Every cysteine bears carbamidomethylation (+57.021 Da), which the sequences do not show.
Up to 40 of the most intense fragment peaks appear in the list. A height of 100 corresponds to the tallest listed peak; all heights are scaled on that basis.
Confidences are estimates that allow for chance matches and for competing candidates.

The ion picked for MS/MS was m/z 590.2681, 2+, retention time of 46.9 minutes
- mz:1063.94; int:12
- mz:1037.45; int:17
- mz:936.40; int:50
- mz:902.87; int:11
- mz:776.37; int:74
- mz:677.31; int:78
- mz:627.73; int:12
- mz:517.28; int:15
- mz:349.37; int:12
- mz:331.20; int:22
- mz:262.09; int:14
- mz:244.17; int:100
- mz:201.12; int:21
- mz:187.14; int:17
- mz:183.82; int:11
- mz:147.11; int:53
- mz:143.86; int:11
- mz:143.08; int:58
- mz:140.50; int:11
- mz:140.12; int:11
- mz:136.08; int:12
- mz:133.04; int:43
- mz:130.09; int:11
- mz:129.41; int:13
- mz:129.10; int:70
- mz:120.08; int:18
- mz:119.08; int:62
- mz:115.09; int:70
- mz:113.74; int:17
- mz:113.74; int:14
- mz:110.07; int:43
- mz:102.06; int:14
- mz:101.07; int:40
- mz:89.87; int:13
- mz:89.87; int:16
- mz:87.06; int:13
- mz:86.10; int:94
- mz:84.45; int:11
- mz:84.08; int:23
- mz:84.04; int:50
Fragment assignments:
mz,ion
244.17,y2
677.31,y5
776.37,y6
129.10,y1-18
115.09,a2
143.08,b2
147.11,y1
936.40,y7
133.04,immonium C(cam)
84.08,immonium K-17
331.20,y3
1037.45,y8
517.28,y4
262.09,internal-TC
130.09,y1-17
Top hit: AATCVCWSPK
Match confidence: 99%
Modified residues: only the fixed ones; Intensity explained: 56%; Bonds covered: 8 of 9; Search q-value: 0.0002; Residues the ladder does not order: none

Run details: Proteolysis: trypsin. What were the spectra measured on? Q Exactive.